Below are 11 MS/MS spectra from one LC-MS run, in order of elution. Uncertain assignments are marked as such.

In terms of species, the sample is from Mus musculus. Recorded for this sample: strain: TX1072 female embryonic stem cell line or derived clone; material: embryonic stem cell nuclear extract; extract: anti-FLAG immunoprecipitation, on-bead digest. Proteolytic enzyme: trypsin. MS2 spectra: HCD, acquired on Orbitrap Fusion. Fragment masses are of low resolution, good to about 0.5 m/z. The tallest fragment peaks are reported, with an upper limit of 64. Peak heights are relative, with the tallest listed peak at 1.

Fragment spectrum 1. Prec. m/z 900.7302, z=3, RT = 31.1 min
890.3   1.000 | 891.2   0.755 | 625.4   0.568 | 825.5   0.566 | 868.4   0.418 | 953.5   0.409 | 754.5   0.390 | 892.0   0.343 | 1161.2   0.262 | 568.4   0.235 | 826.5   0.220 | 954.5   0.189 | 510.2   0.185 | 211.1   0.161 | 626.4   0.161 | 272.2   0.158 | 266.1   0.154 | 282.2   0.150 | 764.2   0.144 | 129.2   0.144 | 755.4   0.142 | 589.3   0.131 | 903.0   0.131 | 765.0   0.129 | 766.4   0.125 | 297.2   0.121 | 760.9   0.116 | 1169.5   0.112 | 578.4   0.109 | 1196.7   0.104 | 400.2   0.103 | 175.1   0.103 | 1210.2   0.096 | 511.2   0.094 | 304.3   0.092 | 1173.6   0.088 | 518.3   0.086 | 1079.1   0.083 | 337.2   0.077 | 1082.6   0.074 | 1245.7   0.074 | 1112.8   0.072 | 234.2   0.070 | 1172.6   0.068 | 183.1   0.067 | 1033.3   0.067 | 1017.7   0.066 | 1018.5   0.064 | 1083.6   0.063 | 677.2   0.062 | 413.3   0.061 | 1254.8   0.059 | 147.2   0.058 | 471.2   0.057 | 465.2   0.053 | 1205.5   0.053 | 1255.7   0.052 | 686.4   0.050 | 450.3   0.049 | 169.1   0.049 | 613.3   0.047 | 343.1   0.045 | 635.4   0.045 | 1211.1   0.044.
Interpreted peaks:
- y7, 625.4
- y9, 825.5
- parent-H3PO4(3+), 868.4
- y11, 953.5
- y8, 754.5
- y24-H3PO4(2+), 1161.2
- y6, 568.4
- y9 iso1, 826.5
- y11 iso1, 954.5
- b2, 211.1
- y7 iso1, 626.4
- y2, 272.2
- b3, 282.2
- y8 iso1, 755.4
- b17(2+), 903.0
- b14(2+), 766.4
- b15-H3PO4(2+), 760.9
- y13, 1169.5
- b6, 578.4
- y25-H3PO4(2+) or b11-H2O, 1196.7
- y4, 400.2
- y1, 175.1
- y24(2+), 1210.2
- y12, 1082.6
- y23-H3PO4(2+), 1112.8
- a2, 183.1
- y12 iso1, 1083.6
- y9(2+), 413.3
- b26-H2O(2+), 1254.8
- y5, 471.2
- y15(2+), 686.4
- b5, 450.3
- y3, 343.1
Suggested sequence: LPAPAKPEQDS[Phospho]DSDSEGAAEGPAGAPR (prob. 0.50) / LPAPAKPEQDSDS[Phospho]DSEGAAEGPAGAPR (prob. 0.35) / anything else (prob. 0.15)

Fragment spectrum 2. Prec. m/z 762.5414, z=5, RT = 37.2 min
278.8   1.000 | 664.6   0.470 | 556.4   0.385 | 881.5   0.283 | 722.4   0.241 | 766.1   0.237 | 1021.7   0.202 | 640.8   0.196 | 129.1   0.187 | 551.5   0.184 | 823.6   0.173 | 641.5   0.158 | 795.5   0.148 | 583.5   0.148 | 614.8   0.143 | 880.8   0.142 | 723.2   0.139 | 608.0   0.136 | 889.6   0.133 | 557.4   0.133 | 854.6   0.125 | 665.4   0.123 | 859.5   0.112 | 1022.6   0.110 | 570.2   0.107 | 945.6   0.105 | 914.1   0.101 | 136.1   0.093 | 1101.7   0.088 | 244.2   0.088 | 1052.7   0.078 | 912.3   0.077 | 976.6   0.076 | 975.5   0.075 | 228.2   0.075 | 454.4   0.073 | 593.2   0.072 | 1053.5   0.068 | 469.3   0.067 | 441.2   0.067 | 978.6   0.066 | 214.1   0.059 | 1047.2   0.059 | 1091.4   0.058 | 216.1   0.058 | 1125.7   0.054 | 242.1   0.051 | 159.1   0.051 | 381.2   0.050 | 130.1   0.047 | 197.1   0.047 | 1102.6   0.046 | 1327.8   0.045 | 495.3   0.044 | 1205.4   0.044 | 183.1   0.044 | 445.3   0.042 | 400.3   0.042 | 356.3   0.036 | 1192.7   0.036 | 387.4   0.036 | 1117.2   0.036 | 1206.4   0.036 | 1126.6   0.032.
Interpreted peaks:
- y5(2+), 278.8
- b12(2+), 664.6
- y5, 556.4
- y12(2+) or b19(3+), 722.4
- y13(2+), 766.1
- y11(2+) or b17(3+), 640.8
- b10(2+), 551.5
- y14(2+), 823.6
- y10(2+), 583.5
- y15(2+), 880.8
- b8, 889.6
- y5 iso1, 557.4
- b16-H3PO4(2+), 854.6
- b16-H3PO4(3+), 570.2
- y16(2+), 945.6
- Imm-Y, 136.1
- b10, 1101.7
- b28-H3PO4(3+), 1052.7
- b2, 228.2
- y8(2+), 454.4
- b4, 469.3
- y2-H2O, 214.1
- b20-H3PO4(2+), 1091.4
- b10 iso1, 1102.6
- b12, 1327.8
- b3, 356.3
- y21-H3PO4(2+), 1192.7
Suggested sequence: KVQIPVSHPDPEPVS[Phospho]DNEDDSYDEEVHDPRAGR (prob. 0.90)

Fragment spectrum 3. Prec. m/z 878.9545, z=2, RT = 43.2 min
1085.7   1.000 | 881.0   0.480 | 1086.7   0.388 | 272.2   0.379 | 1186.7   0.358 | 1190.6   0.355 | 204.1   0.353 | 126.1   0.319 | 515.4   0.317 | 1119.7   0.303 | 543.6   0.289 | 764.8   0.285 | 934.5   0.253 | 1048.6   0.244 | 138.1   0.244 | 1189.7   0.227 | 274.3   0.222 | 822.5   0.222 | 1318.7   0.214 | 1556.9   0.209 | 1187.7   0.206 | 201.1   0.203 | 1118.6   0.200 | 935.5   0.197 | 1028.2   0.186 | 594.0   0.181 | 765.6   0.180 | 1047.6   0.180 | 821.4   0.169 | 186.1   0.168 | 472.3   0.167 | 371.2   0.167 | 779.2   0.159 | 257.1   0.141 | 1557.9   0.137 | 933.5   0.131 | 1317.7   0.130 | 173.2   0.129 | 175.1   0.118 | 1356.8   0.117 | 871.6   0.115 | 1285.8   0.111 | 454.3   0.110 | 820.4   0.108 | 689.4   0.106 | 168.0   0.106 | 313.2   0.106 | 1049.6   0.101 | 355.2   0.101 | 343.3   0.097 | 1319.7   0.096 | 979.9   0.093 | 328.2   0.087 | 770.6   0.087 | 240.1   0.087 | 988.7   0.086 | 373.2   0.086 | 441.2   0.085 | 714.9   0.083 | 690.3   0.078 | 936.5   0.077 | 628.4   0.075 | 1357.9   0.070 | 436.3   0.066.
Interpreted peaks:
- b3, 272.2
- y11, 1190.6
- y2, 204.1
- y10, 1119.7
- y7, 822.5
- y15, 1556.9
- b2, 201.1
- y2-H2O, 186.1
- y15(2+), 779.2
- y15 iso1, 1557.9
- b13, 1317.7
- a2, 173.2
- b4, 343.3
Suggested sequence: Q[Deamidated]AAASHAPSLPERVHGK (prob. 0.80) / TEPSGRRGSDELTVPR (prob. 0.05)

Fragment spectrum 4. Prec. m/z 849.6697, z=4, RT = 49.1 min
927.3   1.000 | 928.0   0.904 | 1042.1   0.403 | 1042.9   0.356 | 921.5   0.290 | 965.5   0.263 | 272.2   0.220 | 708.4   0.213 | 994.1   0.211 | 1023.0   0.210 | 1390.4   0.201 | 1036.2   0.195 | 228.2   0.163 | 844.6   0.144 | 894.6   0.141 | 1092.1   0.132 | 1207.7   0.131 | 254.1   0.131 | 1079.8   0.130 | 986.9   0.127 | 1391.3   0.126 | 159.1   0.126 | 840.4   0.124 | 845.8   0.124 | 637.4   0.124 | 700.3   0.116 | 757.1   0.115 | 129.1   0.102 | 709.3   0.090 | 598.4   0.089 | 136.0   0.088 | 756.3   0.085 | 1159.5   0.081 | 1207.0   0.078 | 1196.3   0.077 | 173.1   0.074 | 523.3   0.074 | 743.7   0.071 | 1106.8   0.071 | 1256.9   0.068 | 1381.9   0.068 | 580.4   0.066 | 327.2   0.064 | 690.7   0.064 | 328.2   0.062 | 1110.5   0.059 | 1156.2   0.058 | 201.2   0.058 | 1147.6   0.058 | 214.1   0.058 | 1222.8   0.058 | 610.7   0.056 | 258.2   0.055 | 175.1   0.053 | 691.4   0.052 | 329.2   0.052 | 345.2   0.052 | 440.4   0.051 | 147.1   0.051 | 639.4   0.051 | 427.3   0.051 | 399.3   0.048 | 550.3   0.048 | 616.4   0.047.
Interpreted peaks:
- y27(3+), 927.3
- b21(2+) or y31(3+), 1042.1
- b3, 272.2
- y7, 708.4
- y29(3+), 994.1
- y30(3+), 1023.0
- y27(2+), 1390.4
- y2-H2O, 228.2
- y9, 894.6
- b3-H2O, 254.1
- y32(3+), 1079.8
- b2, 159.1
- y17-H2O(2+) or b17-H2O(2+), 840.4
- y6, 637.4
- y14(2+), 700.3
- y15(2+), 757.1
- y1-H2O, 129.1
- y7 iso1, 709.3
- b7-H2O, 598.4
- y24(2+), 1256.9
- y11, 1110.5
- y1, 147.1
- y5, 550.3
- b7, 616.4
Suggested sequence: ASLGSSLPGLVNQTDKEKGISSDSESVASCNSVK at M+1 (prob. 0.35) / ASLGSSLPGLVN[Deamidated]QTDKEKGISSDSESVASCNSVK (prob. 0.25) / ASLGSSLPGLVNQ[Deamidated]TDKEKGISSDSESVASCNSVK (prob. 0.20) / anything else (prob. 0.20)

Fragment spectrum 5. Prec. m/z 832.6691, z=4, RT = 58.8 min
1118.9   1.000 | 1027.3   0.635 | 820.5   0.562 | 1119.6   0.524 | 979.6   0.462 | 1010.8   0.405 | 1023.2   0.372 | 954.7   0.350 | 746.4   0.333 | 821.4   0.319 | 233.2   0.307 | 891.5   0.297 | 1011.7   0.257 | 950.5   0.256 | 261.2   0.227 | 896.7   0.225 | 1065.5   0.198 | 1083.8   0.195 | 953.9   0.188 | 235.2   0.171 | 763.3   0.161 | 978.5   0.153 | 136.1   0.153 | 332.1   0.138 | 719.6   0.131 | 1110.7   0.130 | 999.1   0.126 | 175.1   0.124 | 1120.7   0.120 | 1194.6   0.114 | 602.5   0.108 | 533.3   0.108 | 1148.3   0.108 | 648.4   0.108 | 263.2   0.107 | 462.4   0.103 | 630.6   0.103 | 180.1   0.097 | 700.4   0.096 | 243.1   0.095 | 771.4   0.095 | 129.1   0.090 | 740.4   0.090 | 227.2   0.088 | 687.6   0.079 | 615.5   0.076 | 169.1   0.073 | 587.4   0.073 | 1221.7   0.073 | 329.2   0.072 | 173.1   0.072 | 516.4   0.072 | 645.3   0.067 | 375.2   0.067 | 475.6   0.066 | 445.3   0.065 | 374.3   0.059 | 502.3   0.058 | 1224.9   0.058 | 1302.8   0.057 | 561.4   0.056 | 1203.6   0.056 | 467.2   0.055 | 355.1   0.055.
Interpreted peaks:
- y8, 820.5
- b20(2+), 1010.8
- y7-NH3, 746.4
- y8 iso1, 821.4
- y9, 891.5
- b9, 950.5
- y11, 1065.5
- b19(2+), 953.9
- y7, 763.3
- y10, 978.5
- y1, 175.1
- y12, 1194.6
- y5, 533.3
- y6, 648.4
- y4, 462.4
- b12, 1221.7
- b3, 329.2
- y3, 375.2
- b9(2+), 475.6
- y4-NH3, 445.3
- b13-H2O, 1302.8
- b12-H2O, 1203.6
Suggested sequence: NDVLAHQATVATVNKAGSELLESSAGDDASSLR at M+1 (prob. 0.98)

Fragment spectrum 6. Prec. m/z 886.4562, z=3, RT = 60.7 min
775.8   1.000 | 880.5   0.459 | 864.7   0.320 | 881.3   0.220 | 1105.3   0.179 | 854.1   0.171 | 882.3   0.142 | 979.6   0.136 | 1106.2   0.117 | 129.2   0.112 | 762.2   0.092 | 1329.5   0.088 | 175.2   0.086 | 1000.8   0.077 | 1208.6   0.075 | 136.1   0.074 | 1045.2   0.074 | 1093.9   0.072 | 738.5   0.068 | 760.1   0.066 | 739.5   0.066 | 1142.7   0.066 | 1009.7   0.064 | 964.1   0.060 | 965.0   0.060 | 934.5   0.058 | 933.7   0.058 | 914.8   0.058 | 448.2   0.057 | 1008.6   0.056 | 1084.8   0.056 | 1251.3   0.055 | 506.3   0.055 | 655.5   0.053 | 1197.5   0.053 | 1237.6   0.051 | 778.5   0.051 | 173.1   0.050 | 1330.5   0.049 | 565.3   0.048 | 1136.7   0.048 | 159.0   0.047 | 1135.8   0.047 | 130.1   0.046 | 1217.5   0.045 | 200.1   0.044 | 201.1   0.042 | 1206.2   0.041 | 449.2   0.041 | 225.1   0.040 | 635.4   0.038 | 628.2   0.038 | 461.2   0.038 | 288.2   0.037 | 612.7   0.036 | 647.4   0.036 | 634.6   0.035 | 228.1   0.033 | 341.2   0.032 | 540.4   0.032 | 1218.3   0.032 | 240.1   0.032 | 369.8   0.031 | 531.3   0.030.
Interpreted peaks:
- parent-H2O(3+), 880.5
- b20(2+), 1105.3
- a1, 129.2
- b14(2+), 762.2
- y12-H2O, 1329.5
- y1, 175.2
- y4, 448.2
- b12(2+), 655.5
- y12-H2O iso1, 1330.5
- y21(2+), 1135.8
- b22(2+), 1206.2
- y2-H2O, 228.1
- b2-H2O, 240.1
Suggested sequence: RTENGVGNPRVELTLSELQDMAAR at M+1 (prob. 0.98)

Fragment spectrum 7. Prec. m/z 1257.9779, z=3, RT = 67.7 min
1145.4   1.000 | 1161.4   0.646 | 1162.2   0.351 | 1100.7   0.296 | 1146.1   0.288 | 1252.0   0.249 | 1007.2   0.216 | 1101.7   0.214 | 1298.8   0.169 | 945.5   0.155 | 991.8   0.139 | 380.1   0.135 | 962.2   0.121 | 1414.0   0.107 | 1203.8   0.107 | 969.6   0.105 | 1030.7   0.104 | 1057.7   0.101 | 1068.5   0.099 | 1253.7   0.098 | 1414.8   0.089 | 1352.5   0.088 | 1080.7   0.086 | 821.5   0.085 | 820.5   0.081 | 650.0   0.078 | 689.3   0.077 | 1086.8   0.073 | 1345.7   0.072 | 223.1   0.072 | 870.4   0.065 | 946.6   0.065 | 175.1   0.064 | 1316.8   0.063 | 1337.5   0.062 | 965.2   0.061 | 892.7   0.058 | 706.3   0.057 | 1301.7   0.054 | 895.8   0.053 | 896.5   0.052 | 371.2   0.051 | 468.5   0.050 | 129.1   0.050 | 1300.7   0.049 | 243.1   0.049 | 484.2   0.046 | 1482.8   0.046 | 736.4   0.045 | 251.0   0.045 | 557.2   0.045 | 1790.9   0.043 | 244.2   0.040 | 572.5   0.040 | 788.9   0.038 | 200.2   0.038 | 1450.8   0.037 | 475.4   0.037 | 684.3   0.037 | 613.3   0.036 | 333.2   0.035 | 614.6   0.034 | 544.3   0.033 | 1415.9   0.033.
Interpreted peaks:
- y20(2+), 1145.4
- parent-H2O(3+), 1252.0
- y9, 945.5
- y26-H2O(3+) or y26-NH3(3+), 962.2
- b25(2+), 1414.0
- b9, 969.6
- b10, 1068.5
- y24(2+), 1352.5
- b8, 870.4
- y9 iso1, 946.6
- b4, 371.2
- b5, 484.2
- b14, 1482.8
- b6, 613.3
- y3, 333.2
Suggested sequence: AGLELEQEVVGLEDPRHFAREEAIHPSLGEESVK at M+1 (prob. 0.90)

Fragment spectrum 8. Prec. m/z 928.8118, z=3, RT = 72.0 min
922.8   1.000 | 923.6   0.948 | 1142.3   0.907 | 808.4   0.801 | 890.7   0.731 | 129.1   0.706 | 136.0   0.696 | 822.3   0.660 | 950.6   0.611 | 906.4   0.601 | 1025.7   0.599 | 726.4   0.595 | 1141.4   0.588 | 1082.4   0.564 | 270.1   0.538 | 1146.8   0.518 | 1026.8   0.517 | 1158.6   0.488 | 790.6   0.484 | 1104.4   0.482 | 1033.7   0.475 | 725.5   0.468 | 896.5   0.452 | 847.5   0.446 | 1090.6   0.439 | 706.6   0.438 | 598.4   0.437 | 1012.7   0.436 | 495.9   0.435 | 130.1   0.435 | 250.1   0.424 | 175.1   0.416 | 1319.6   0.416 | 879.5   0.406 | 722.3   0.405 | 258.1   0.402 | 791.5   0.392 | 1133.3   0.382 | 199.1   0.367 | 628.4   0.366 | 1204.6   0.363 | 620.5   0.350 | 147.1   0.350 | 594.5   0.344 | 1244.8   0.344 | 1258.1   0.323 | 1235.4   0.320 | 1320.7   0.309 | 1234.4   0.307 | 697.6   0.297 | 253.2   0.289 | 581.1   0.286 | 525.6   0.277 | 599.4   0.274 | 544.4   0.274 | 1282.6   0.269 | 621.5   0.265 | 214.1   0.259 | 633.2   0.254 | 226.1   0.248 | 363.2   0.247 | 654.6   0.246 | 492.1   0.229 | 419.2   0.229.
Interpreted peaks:
- parent-H2O(3+), 922.8
- y1-H2O, 129.1
- b2, 270.1
- b19(2+), 1146.8
- b13(2+), 790.6
- y7, 847.5
- y9, 1090.6
- y2, 250.1
- y11, 1319.6
- b18(3+) or b6, 722.3
- y10, 1204.6
- y5, 620.5
- y1, 147.1
- y21(2+), 1258.1
- y11 iso1, 1320.7
- b11(2+), 697.6
- b2-NH3, 253.2
- b10(2+), 633.2
- y3, 363.2
- y4, 492.1
Suggested sequence: LRPLLEKWVEEADNNENLQEICK at M+1 (prob. 0.95)

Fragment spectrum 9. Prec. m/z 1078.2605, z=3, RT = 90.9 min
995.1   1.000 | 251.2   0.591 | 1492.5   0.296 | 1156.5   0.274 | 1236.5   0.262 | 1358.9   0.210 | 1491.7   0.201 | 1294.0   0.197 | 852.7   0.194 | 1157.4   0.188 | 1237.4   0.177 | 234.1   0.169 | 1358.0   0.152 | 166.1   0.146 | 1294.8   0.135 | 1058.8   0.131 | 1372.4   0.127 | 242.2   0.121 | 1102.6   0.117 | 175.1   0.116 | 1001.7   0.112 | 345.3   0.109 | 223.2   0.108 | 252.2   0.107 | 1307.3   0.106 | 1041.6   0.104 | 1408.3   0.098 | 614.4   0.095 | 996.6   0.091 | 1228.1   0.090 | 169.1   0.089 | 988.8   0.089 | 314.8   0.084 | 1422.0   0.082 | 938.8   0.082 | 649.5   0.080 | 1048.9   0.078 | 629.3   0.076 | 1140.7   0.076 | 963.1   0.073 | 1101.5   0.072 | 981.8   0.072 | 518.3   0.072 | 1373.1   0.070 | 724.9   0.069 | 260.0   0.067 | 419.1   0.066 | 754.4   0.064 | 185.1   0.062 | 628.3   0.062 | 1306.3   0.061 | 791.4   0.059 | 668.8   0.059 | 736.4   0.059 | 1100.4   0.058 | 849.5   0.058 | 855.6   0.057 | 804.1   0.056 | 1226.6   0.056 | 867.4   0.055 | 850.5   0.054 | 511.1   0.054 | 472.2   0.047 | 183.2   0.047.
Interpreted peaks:
- b2, 251.2
- y21(2+), 1156.5
- y23(2+), 1236.5
- y24(2+), 1294.0
- y15(2+), 852.7
- y25(2+), 1358.0
- y2(2+), 166.1
- y1, 175.1
- y18(2+), 1001.7
- a2, 223.2
- y26(3+), 938.8
- b6-NH3, 629.3
- b5, 518.3
- b4, 419.1
- b6-H2O, 628.3
- b11-NH3, 1100.4
- y14(2+), 804.1
- y10, 1226.6
Suggested sequence: LHPAVQDGCPVLGQLPPLVAPSLLEQEVRR at M+1 (prob. 0.65) / LHPAVQDGCPVLGQ[Deamidated]LPPLVAPSLLEQEVRR (prob. 0.10) / LHPAVQDGCPVLGQLPPLVAPSLLEQ[Deamidated]EVRR (prob. 0.05) / anything else (prob. 0.20)

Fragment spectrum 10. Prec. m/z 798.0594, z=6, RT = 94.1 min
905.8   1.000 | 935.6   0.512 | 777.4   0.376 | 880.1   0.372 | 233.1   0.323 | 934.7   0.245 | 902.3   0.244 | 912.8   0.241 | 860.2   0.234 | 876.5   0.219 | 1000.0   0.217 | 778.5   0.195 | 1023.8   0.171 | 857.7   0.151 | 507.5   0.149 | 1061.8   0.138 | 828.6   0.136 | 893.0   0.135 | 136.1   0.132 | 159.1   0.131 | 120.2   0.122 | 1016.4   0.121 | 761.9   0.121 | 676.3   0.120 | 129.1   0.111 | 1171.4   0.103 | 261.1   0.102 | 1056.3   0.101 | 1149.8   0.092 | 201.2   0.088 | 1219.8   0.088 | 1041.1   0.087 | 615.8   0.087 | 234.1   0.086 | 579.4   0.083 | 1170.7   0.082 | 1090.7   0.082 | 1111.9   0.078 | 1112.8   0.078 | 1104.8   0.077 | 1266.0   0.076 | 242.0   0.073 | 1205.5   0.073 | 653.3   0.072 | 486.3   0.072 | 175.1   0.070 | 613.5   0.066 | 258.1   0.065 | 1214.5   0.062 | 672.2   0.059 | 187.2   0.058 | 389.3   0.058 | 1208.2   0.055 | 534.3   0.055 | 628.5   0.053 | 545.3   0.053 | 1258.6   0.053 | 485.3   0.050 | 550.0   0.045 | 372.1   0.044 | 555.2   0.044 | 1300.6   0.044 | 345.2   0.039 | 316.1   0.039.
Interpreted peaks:
- y6, 777.4
- a2, 233.1
- y14(2+), 860.2
- y7, 876.5
- y6 iso1, 778.5
- y8(2+), 507.5
- y27(3+), 1061.8
- Imm-Y, 136.1
- Imm-W, 159.1
- Imm-F, 120.2
- y5, 676.3
- b2, 261.1
- y20(2+), 1149.8
- b10(2+), 615.8
- y10(2+), 653.3
- y1, 175.1
- b31(3+), 1214.5
- y4, 545.3
- b4-NH3, 485.3
- b3-NH3, 372.1
Suggested sequence: LFQLNREVDDLEQWIAEREVVAGSHELGQDYEHVTMLQER at M+1 (prob. 0.30) / anything else (prob. 0.70)

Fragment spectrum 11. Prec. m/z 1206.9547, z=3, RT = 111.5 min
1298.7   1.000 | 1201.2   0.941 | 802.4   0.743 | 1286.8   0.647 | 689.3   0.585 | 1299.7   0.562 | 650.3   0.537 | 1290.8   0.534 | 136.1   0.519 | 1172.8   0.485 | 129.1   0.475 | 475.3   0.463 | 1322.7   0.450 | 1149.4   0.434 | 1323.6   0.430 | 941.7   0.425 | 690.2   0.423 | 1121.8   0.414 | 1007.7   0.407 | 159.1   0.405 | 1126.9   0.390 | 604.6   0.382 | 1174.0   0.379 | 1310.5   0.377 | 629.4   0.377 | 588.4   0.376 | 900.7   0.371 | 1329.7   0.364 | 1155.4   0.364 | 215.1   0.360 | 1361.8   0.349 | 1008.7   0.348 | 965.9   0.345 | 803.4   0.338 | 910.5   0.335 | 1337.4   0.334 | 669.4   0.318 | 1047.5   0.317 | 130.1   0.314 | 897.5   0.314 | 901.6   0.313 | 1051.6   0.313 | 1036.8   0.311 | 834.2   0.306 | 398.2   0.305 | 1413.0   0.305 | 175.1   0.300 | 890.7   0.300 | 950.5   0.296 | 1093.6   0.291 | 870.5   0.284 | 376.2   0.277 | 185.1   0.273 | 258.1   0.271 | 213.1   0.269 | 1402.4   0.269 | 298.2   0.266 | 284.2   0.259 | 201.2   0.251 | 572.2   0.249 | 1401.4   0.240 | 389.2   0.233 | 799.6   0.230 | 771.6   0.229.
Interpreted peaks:
- Imm-Y, 136.1
- y11 or b11, 1322.7
- y8, 1007.7
- y10(2+), 604.6
- y5, 629.4
- b10(2+), 588.4
- y16(2+), 910.5
- b9, 1047.5
- y1, 175.1
- b16(2+), 950.5
- y7, 870.5
- y3(2+), 213.1
- y4, 572.2
- y24(2+), 1401.4
- b7-H2O, 799.6
Suggested sequence: KDTLTEEETQFYIAETVLAIDSIHQLGFIHR at M+1 (prob. 0.80) / KDTLTEEETQ[Deamidated]FYIAETVLAIDSIHQLGFIHR (prob. 0.10)